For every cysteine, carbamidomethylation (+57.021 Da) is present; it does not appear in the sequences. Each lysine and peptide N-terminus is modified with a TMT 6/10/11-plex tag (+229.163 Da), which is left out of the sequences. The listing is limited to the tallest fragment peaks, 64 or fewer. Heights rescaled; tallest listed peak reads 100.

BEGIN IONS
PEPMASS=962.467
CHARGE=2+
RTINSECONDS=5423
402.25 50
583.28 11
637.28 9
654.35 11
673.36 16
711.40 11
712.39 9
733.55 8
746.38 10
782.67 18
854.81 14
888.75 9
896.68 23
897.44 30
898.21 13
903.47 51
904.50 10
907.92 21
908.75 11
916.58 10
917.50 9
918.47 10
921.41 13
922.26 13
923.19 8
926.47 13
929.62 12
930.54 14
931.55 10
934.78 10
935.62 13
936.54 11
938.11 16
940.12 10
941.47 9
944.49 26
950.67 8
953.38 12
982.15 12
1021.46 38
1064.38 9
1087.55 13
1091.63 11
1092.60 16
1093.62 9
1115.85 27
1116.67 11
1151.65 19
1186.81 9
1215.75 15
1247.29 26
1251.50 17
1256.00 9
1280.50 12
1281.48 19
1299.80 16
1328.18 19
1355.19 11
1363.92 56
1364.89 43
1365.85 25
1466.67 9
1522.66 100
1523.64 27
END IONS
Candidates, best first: {"GDGSLSCN[Deamidated]TEVGVGVSR": "toss-up, 40%", "another sequence or form": "toss-up, 60%"}
Peak labels:
402.25: b2
673.36: y7
733.55: y14^2+
746.38: b6
903.47: y9
904.50: y9 iso1
953.38: parent-18^2+
1021.46: b8
1251.50: b10
1522.66: y15
1523.64: y15 iso1

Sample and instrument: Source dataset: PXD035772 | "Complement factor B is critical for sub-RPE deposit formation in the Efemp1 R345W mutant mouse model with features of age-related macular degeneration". Taxon: Mus musculus. The proteins had been digested by trypsin. Mass spectrometer: Orbitrap Fusion Lumos. Fragmentation method: CID. Low-resolution MS/MS; allow 0.5 m/z on fragment masses.